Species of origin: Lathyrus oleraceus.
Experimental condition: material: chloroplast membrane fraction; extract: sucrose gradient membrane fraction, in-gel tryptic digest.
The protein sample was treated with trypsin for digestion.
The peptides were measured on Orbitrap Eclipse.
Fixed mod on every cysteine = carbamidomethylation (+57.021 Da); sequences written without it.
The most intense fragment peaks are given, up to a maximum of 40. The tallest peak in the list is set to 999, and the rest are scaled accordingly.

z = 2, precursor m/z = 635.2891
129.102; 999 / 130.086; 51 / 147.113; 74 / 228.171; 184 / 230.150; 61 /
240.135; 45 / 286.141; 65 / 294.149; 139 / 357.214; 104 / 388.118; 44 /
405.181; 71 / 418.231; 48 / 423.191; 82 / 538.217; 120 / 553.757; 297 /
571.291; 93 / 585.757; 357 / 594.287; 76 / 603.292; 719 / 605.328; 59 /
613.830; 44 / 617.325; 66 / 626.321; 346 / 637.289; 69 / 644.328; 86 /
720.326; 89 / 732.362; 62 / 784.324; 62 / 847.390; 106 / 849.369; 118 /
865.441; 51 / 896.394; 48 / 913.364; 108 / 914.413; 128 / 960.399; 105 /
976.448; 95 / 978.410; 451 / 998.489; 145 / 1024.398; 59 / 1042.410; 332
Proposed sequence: VKEEM(ox)VDEM(ox)K (0.99)
Modified residues: oxidation on M5 and oxidation on M9 | Elemental formula: C51H88N12O21S2 | Theoretical neutral mass: 1268.5628 Da | Precursor mass error: +0.6 ppm | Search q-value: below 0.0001 | Source protein: Uncharacterized protein (KIW84_064008, A0A9D4WBJ9) | Position in protein: 635-644 | Species: Pisum sativum | Neutral mass: 1268.564 Da
Peak identities:
- 129.102: y1-H2O
- 130.086: y1-NH3
- 147.113: y1
- 228.171: b2
- 230.150: y2-CH4SO
- 294.149: y2
- 357.214: b3
- 405.181: y3-H2O
- 423.191: y3
- 538.217: y4
- 553.757: y9-CH4SO 2+
- 585.757: y9 2+
- 603.292: precursor-CH4SO 2+
- 637.289: y5
- 720.326: y6-CH4SO
- 732.362: b6
- 784.324: y6
- 847.390: b7
- 849.369: y7-CH4SO
- 913.364: y7
- 978.410: y8-CH4SO
- 1024.398: y8-H2O
- 1042.410: y8